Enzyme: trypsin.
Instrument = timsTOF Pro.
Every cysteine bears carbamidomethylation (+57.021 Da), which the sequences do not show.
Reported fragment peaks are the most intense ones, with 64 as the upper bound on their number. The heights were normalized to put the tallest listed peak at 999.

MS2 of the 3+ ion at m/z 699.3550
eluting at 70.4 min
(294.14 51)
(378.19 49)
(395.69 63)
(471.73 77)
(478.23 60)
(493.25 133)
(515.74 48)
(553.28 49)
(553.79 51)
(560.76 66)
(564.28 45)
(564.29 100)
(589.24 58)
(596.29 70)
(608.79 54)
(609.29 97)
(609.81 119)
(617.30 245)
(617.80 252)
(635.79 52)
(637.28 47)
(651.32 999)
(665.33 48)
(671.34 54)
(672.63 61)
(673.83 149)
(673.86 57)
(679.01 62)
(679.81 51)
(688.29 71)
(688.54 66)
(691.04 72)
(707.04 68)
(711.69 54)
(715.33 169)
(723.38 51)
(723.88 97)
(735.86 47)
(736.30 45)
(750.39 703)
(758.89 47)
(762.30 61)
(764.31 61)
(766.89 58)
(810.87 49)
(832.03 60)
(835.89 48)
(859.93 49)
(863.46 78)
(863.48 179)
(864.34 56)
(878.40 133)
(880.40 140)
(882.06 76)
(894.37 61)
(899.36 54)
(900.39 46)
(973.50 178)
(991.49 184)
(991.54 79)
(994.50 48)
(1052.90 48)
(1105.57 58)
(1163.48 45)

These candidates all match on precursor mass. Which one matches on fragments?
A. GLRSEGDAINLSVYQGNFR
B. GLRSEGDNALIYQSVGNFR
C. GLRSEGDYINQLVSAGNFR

Choice C (GLRSEGDYINQLVSAGNFR).

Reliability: confident
Interpreted peaks:
  493.25 y4
  564.29 y5
  651.32 y6
  750.39 y7
  863.48 y8
  991.54 y9
  1105.57 y10
  715.33 b7
  878.40 b8
  991.49 b9
  617.30 b11^2
  673.83 b12^2
  723.38 b13^2
  766.89 b14^2
  973.50 y9-18
  608.79 b11-17^2
  665.33 b12-17^2
  617.80 b11^2 isotope